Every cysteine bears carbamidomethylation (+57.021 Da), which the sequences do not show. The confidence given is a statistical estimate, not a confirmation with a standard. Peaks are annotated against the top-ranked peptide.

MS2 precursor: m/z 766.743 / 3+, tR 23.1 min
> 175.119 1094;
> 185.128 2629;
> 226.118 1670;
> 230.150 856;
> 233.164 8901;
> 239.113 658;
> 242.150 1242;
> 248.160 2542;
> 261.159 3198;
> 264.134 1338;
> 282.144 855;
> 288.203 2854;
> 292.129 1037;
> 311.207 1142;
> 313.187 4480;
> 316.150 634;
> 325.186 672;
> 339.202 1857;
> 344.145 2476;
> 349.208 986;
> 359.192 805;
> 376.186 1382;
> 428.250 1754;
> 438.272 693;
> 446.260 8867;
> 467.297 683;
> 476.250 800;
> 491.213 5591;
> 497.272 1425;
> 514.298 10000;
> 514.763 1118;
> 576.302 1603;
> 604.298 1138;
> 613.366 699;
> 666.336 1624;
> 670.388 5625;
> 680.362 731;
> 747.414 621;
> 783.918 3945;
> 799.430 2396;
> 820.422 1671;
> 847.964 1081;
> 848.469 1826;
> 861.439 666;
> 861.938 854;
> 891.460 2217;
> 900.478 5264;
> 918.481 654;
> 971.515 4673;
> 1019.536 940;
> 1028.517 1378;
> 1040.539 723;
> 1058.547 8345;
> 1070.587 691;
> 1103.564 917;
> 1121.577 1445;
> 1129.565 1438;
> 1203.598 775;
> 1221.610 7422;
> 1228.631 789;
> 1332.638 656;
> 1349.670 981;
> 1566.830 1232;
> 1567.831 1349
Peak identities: 248.160 = y2, 349.208 = y3, 446.260 = y4, 820.422 = y7, 891.460 = y8, 1028.517 = y9, 514.763 = y9 2+, 1129.565 = y10, 1228.631 = y11, 1566.830 = y15, 783.918 = y15 2+, 847.964 = y16 2+, 1019.536 = y19 2+, 261.159 = b2, 376.186 = b3, 491.213 = b4, 604.298 = b5, 1070.587 = b10, 230.150 = y2-H2O, 428.250 = y4-H2O, 861.439 = b16-H2O 2+, 233.164 = a2, 576.302 = a5, 226.118 = int PGA, 242.150 = int GAI, 339.202 = int PGAI, 344.145 = int IDD, 438.272 = int PGAIV, 848.469 = y16 2+ 13C, 861.938 = b16-H2O 2+ 13C, 1567.831 = y15 13C
Hits:
1. FIDDIKPGAIVTHACTIPTTK: 99%
Modifications: only the fixed ones; Theoretical neutral mass: 2297.2090 Da; Cleavages seen: 13 of 20; Protein's organism: Methanothermobacter thermautotrophicus; Observed mass: 2297.207 Da; Residues whose order the peaks leave open: F1-I2, P7-I10, C15-I17, T20-K21
Probably mixed in: ALQYSATEGVPELR/2 at m/z 767.40, with 175.119 = y1, 185.128 = b2, 288.203 = y2, 313.187 = b3, 476.250 = b4, 514.298 = y4, 613.366 = y5, 670.388 = y6, 799.430 = y7, 900.478 = y8, 971.515 = y9, 1058.547 = y10, 1221.610 = y11, 1349.670 = y12

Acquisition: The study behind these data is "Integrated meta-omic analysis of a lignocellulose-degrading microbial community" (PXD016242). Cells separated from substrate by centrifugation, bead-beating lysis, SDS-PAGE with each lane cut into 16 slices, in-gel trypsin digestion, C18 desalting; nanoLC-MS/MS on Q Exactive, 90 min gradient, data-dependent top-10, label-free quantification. Conditions of this sample: organism: SEM1b microbial consortium (Ruminiclostridium thermocellum, Coprothermobacter proteolyticus, Methanothermobacter thermautotrophicus and others); material: cells from culture; medium: spruce cellulose medium; time: 13 h. The peptides result from digestion with trypsin. Which instrument and fragmentation? Q Exactive and HCD.